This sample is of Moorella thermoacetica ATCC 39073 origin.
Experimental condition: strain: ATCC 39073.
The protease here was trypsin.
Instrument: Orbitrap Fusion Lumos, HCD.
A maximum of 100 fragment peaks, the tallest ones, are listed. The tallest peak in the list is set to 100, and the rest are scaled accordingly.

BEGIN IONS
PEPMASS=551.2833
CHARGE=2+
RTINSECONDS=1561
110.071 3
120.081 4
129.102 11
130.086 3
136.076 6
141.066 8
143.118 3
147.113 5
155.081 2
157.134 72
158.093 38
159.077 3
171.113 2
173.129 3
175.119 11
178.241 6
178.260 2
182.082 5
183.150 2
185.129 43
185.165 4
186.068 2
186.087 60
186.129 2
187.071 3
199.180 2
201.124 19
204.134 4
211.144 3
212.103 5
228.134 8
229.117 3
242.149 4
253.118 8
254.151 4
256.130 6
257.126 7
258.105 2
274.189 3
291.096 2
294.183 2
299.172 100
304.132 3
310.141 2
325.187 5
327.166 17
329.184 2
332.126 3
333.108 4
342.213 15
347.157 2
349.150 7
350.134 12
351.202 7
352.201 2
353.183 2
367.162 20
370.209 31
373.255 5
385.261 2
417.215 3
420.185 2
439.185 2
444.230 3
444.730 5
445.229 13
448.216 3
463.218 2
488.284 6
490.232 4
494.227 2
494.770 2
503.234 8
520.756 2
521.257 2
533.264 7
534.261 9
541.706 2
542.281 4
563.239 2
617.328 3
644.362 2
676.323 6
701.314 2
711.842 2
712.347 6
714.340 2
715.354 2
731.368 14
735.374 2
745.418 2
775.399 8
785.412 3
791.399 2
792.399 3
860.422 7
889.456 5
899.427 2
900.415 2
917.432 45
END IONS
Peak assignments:
175.119 → y1
274.189 → y2
373.255 → y3
488.284 → y4
617.328 → y5
731.368 → y6
860.422 → y7
917.432 → y8
185.129 → b2
242.149 → b3
158.093 → y1-NH3
714.340 → y6-NH3
899.427 → y8-H2O
900.415 → y8-NH3
353.183 → b4-H2O
157.134 → a2
542.281 → precursor-H2O²⁺
Ranked matches:
- ALGENEDVVR [very strong, 99%]
Modifications: none
Chemical formula: C45H76N14O18
Matched intensity: 32%
Bonds covered: 8 of 9
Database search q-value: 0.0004
Order taken from the database: A1-L2